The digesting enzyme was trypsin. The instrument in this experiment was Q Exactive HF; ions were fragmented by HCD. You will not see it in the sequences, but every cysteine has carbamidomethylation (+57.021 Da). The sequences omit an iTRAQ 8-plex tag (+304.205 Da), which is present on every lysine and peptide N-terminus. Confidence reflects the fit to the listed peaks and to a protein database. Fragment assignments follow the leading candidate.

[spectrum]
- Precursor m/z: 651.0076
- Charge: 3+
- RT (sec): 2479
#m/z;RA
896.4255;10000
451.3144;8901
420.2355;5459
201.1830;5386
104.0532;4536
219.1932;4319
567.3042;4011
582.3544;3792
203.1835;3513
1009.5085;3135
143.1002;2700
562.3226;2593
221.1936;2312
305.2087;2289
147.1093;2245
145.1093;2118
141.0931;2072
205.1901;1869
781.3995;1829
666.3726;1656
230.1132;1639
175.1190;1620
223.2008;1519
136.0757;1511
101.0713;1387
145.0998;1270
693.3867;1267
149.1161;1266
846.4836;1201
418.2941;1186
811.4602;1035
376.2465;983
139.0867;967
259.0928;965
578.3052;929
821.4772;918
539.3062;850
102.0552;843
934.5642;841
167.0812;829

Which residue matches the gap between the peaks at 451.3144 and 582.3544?
The residue mass of methionine (M) is 131.0405, which matches the gap of 131.0400.

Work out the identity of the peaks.
451.3144 [y1], 582.3544 [y2], 811.4602 [y4], 420.2355 [b1], 567.3042 [b2], 666.3726 [b3], 781.3995 [b4], 896.4255 [b5], 1009.5085 [b6], 693.3867 [y3-NH3], 539.3062 [a2], 230.1132 [int TQ], 101.0713 [imm. Q], 104.0532 [imm. M], 305.2087 [cleaved tag]

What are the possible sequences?
- N[Deamidated]FVDDLMTQMK (0.99)

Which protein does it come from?
Phasin family protein (MAE_54370, B0JGJ3), residues 45 to 55.

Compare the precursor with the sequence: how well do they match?
The calculated value is m/z 651.0090, and the resulting error is -2.2 ppm.